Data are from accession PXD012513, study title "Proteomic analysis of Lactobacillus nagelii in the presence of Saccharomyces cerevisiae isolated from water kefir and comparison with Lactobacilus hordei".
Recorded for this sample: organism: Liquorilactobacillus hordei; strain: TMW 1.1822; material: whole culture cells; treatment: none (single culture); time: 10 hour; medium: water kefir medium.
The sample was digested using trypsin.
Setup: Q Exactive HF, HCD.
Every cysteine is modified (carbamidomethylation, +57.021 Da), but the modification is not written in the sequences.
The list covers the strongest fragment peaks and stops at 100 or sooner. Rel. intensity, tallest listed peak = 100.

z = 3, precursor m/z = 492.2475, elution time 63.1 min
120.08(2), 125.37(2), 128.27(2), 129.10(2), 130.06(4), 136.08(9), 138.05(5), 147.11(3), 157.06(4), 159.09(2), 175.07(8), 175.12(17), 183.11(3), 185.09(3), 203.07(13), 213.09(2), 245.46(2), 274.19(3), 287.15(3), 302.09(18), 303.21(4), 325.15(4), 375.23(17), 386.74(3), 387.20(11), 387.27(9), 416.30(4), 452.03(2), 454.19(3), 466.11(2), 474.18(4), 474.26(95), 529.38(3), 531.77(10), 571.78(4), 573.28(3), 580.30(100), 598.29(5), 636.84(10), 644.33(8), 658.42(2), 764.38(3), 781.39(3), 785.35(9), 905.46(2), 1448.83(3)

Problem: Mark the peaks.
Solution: 175.12 is y1 +R | 274.19 is y2 +V | 375.23 is y3 +T | 644.33 is y6 +PGD | 474.26 is y8 2+ +FR | 531.77 is y9 2+ +D | 580.30 is y10 2+ +P | 387.20 is y10 3+ | 636.84 is y11 2+ +I | 203.07 is b2 +SD | 571.78 is y10-NH3 2+ | 175.07 is a2 | 185.09 is PD-CO internal | 213.09 is PD internal | 120.08 is F immonium

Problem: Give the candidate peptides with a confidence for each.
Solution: {"SDIPDFRPGDTVR": "99%"}